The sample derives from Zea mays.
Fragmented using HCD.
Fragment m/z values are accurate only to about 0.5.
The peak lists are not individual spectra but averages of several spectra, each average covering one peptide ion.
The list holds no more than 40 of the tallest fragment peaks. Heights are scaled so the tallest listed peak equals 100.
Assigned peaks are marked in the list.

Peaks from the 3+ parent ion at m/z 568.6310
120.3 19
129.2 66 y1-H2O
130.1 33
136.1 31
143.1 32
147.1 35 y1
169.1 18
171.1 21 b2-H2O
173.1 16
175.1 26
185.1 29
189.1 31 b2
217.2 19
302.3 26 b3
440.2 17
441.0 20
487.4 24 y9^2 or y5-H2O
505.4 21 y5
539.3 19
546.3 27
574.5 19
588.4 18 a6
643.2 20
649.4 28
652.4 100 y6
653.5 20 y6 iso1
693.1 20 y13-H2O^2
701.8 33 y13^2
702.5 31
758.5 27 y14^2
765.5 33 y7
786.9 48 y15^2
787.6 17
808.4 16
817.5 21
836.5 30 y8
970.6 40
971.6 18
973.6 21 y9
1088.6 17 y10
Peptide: MGLVSQDHALFGTSIK, 0.99
Elemental formula: C75H122N20O23S
Stretches of unproven order: V4-Q6, G12-I15